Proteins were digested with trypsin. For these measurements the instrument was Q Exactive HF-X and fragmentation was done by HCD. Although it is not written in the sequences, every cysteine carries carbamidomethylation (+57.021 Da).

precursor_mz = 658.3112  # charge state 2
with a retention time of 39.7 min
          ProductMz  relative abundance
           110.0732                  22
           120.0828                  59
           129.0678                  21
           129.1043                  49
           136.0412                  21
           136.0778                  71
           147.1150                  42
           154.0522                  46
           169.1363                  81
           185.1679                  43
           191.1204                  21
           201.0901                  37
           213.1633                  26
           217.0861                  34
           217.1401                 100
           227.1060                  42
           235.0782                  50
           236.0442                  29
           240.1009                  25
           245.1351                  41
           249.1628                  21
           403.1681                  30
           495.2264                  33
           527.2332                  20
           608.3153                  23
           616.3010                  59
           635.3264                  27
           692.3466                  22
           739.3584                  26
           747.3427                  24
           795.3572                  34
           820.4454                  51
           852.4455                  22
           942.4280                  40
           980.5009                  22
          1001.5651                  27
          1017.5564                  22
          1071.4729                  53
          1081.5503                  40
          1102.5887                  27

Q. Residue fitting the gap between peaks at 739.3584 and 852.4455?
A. For a gap of 113.0871, the match is leucine or isoleucine (L/I), with residue mass 113.0841.

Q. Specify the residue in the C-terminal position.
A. K, lysine.

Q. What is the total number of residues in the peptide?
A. The peptide is 13 residues long.

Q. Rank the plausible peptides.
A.
1) SM[+15.9949]TGALMLGM[+15.9949]SGK	high

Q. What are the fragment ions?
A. 129.10 -> y1-H2O; 147.12 -> y1; 235.08 -> b2; 495.23 -> y5; 608.32 -> y6; 739.36 -> y7; 852.45 -> y8; 980.50 -> y10; 1017.56 -> y11-CH4SO; 1081.55 -> y11

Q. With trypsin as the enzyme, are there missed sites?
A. None were missed.

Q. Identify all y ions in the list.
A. y1, y5, y6, y7, y8, y10 and y11.